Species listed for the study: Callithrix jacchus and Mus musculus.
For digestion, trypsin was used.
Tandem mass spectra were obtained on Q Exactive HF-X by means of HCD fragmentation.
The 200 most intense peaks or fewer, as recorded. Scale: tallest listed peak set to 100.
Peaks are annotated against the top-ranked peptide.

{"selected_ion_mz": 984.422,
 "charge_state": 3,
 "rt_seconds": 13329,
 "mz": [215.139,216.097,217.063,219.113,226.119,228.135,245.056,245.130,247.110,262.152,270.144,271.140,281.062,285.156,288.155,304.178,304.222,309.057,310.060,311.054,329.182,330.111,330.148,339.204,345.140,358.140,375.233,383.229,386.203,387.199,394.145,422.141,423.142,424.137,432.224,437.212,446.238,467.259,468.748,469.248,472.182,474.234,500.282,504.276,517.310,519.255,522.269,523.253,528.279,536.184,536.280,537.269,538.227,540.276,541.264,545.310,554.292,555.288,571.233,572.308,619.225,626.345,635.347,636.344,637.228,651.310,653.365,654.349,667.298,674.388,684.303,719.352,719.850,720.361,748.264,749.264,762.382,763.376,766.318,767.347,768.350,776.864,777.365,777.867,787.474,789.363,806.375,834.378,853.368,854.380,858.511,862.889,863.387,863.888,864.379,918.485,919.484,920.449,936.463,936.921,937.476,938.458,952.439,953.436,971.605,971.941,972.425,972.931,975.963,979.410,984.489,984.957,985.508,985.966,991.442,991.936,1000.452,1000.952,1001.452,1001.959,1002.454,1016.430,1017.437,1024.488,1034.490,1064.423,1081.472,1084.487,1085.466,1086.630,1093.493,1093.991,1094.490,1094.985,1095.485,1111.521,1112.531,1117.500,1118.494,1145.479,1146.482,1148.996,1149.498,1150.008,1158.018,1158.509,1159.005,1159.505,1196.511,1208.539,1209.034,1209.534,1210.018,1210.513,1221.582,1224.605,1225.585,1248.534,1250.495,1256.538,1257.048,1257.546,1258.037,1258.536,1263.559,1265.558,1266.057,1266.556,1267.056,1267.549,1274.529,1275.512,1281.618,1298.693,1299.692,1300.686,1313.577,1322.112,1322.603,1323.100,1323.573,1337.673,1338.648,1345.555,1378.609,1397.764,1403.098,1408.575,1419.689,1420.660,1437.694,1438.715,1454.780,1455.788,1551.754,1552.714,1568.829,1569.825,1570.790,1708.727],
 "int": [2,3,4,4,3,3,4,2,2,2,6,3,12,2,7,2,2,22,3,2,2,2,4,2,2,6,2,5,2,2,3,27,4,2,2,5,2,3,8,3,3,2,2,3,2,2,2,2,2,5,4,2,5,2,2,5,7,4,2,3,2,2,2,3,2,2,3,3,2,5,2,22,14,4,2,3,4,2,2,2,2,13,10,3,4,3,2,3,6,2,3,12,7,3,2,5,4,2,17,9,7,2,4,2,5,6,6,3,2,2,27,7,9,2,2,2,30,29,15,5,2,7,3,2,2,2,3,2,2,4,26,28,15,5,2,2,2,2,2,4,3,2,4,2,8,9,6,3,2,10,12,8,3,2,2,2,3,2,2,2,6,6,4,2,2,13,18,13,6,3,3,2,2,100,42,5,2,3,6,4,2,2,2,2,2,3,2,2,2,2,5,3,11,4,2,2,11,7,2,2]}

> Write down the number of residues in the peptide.
Number of residues: 25.

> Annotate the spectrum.
internal-NT = 216.10, y3^2 = 219.11, internal-IN = 228.14, a2 = 281.06, b2 = 309.06, b2 isotope = 310.06, internal-INT = 329.18, internal-NTE = 345.14, b3-CH4SO = 358.14, internal-RTE = 387.20, a3 = 394.15, b3 = 422.14, b3 isotope = 423.14, y3 = 437.21, y7^2 = 468.75, y7^2 isotope = 469.25, b4-CH4SO = 472.18, internal-IRTE = 500.28, b4 = 536.18, b5-H2O = 619.23, b5 = 637.23, y5 = 667.30, y12^2 = 719.35, y12^2 isotope = 719.85, b6-H2O = 748.26, y13^2 = 776.86, y13^2 isotope = 777.37, y13^2 2nd isotope = 777.87, y6-NH3 = 806.38, y14^2 = 834.38, y15^2 = 862.89, y15^2 isotope = 863.39, y15^2 2nd isotope = 863.89, y7-H2O = 918.49, y7-H2O isotope = 919.48, y18-H2O^2 = 991.44, y18-H2O^2 isotope = 991.94, y18^2 = 1000.45, y18^2 isotope = 1000.95, y18^2 2nd isotope = 1001.45, y18^2 3rd isotope = 1001.96, y8-NH3 = 1034.49, y19-H2O^2 = 1084.49, y19^2 = 1093.49, y19^2 isotope = 1093.99, y19^2 2nd isotope = 1094.49, y19^2 3rd isotope = 1094.99, y20-NH3^2 = 1149.50, y20-NH3^2 isotope = 1150.01, y20^2 = 1158.02, y21^2 = 1208.54, y21^2 isotope = 1209.03, y21^2 2nd isotope = 1209.53, y22-NH3^2 = 1257.05, y22-NH3^2 isotope = 1257.55, y22-NH3^2 2nd isotope = 1258.04, y22-NH3^2 3rd isotope = 1258.54, y22^2 = 1265.56, y22^2 isotope = 1266.06, y22^2 2nd isotope = 1266.56, y22^2 3rd isotope = 1267.06, y23-NH3^2 = 1313.58, y23^2 = 1322.11, y23^2 isotope = 1322.60, y23^2 2nd isotope = 1323.10, y12-H2O = 1419.69, y12-NH3 = 1420.66, y12 = 1437.69, y13 = 1552.71

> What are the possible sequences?
1) M[Oxidation]C[Carboxymethyl]INTEWGAFGDDGSLEDIRTEFDR (confidence 99%)

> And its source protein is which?
Hexokinase-1 (Hk1, P17710, Mus musculus), residues 311 to 335 (other genes whose proteins hold it: 1).

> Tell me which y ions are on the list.
y3, y5, y7, y12, y13, y14, y15, y18, y19, y20, y21, y22 and y23.

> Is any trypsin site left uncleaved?
It contains 1, located after R20.

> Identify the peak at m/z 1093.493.
m/z 1093.493 = y19^2; the last 19 residues (WGAFGDDGSLEDIRTEFDR), charge 2+.